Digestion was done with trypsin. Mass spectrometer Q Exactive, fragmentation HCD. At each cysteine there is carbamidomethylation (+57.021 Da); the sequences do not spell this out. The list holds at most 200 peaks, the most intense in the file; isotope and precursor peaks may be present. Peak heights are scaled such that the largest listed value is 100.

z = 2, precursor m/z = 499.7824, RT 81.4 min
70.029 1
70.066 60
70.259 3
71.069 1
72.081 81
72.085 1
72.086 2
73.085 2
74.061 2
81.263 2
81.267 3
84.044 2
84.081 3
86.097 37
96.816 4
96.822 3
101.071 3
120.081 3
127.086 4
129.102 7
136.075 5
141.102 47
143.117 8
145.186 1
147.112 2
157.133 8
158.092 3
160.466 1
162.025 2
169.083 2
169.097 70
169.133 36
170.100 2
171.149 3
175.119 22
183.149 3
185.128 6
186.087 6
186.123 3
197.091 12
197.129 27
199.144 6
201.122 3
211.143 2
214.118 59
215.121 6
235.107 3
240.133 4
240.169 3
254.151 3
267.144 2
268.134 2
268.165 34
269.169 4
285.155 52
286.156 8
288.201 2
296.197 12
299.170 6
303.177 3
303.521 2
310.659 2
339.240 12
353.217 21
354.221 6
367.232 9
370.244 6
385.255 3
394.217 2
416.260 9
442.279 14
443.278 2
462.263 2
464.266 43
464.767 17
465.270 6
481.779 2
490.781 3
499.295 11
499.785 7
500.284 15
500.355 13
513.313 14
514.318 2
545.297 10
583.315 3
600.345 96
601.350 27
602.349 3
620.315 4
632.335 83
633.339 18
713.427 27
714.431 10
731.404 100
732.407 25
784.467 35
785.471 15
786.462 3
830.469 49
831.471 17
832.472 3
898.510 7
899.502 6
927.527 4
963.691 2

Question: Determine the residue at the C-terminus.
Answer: That is arginine (R).

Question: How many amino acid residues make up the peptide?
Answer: 9 residues in total.

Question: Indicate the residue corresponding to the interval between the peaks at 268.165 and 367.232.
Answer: The gap comes to 99.067. The residue that fits is valine (V), residue mass 99.068.

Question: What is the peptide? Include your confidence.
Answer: {"APVVSELQR": "secure"}

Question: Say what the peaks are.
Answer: Imm-P at 70.07; Imm-P 13C at 71.07; Imm-V at 72.08; Imm-V 13C at 73.09; Imm-E-18 at 84.04; Imm-L/I at 86.10; Imm-Q at 101.07; a2 at 141.10; y1-17 at 158.09; b2 at 169.10; internal PV-28 at 169.13; b2 13C at 170.10; internal VV-28 at 171.15; y1 at 175.12; internal PV at 197.13; internal VV at 199.14; a3 at 240.17; b3 at 268.17; b3 13C at 269.17; internal PVV at 296.20; y2 at 303.18; a4 at 339.24; b4 at 367.23; y3 at 416.26; y8^2 at 464.27; y8^2 13C at 464.77; y8^2 13C2 at 465.27; precursor-18^2 at 490.78; precursor^2 at 499.79; y5 at 632.34; y5 13C at 633.34; y6 at 731.40; y6 13C at 732.41; y7 at 830.47; y7 13C at 831.47; y7 13C2 at 832.47; y8 at 927.53

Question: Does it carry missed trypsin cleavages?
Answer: Zero.

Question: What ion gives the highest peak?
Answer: The peak at m/z 731.404 is y6: the last 6 residues (VSELQR), charge 1+.

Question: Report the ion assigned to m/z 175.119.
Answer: Identity of m/z 175.119: y1 - the last residue (R), charge 1+.

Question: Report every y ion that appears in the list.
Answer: y1, y2, y3, y5, y6, y7 and y8.